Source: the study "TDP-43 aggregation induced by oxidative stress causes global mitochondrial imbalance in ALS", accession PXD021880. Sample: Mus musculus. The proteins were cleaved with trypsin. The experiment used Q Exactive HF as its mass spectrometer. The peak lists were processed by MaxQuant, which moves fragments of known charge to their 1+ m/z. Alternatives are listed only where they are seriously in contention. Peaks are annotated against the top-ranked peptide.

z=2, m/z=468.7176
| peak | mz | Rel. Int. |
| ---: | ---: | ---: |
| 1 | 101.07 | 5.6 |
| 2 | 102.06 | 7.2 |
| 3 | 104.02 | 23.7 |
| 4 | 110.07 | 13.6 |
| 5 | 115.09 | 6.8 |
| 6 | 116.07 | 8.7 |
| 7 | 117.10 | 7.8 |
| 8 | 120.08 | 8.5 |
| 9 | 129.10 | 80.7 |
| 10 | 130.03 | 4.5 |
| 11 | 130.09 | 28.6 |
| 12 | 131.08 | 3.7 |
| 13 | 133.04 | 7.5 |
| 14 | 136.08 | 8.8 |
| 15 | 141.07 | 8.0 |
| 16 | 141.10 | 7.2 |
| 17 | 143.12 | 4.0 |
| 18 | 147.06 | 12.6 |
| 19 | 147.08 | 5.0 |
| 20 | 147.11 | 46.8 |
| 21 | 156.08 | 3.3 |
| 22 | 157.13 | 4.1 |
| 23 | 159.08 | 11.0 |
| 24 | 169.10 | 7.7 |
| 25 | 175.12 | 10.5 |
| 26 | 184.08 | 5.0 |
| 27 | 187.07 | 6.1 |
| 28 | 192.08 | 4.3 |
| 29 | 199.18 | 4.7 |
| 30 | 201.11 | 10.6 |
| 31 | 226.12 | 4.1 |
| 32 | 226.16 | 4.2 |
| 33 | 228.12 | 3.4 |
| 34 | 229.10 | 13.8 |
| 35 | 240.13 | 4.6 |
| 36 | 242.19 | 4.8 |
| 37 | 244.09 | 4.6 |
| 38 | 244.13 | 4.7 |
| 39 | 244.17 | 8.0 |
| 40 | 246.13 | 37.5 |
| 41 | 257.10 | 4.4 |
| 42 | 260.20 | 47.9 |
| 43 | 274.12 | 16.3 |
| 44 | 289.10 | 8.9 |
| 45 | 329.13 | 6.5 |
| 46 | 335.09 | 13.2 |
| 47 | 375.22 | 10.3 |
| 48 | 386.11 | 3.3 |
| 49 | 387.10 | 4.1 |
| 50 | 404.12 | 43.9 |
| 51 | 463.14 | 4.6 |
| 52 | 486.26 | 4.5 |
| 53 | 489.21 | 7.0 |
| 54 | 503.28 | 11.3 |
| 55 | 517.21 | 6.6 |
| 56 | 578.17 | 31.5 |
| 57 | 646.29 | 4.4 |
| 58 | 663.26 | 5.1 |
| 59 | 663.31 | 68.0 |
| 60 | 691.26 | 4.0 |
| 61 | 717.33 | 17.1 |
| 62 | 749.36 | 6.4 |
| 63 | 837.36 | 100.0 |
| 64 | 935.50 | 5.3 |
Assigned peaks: {"y1 +K": 147.11, "y2 +I": 260.20, "y3 +D": 375.22, "y4 +Q": 503.28, "y5 +C[+57.0215]": 663.31, "y6 +C[+71.0371]": 837.36, "b2 +VC[+71.0371]": 274.12, "y1-H2O": 129.10, "y1-NH3": 130.09, "y2-H2O": 242.19, "y4-NH3": 486.26, "y5-NH3": 646.29, "a2": 246.13, "int. QD": 244.09, "int. C[+57.0215]Q": 289.10, "int. C[+71.0371]C[+57.0215]": 335.09, "int. C[+57.0215]QD": 404.12, "int. C[+71.0371]C[+57.0215]Q": 463.14, "int. C[+57.0215]QDI": 517.21, "int. C[+71.0371]C[+57.0215]QD": 578.17, "Imm-Q": 101.07, "Imm-C(cam)": 133.04}
Candidate: VC[+71.0371]C[+57.0215]QDIK (fairly confident)
Mods: propionamide on C2 and carbamidomethylation on C3
Molecular formula: C37H65N11O13S2
Mass error: +0.2 ppm
Cleavages seen: 6 of 6
Species: Mus musculus
Order taken from the database: none